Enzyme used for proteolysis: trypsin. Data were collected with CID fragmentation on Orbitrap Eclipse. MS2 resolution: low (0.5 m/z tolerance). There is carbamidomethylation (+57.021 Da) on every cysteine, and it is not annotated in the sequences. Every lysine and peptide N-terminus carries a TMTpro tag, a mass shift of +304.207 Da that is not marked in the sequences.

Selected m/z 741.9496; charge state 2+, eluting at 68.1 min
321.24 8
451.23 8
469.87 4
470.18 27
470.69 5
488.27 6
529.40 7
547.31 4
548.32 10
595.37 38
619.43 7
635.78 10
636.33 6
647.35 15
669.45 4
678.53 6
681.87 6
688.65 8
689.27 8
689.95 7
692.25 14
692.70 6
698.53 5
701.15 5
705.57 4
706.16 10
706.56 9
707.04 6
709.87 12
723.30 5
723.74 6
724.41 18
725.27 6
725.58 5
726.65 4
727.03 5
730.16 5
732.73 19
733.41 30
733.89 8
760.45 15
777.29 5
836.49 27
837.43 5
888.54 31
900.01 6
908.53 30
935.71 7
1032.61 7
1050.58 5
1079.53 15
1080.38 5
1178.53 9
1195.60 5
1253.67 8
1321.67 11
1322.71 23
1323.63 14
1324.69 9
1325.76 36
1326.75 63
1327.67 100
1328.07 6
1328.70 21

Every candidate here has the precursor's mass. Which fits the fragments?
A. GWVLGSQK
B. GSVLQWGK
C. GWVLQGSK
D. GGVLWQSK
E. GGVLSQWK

GWVLQGSK, choice C. Series b and y, matched ions: 8 for A, 4 for B, 10 for C, 2 for D and 2 for E.

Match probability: 0.99
Fragment matches: 451.23: y1, 548.32: b2, 595.37: y3, 619.43: a3, 647.35: b3, 733.41: prec-H2O++, 760.45: b4, 836.49: y5, 837.43: y5 isotope, 888.54: b5, 935.71: y6, 1032.61: b7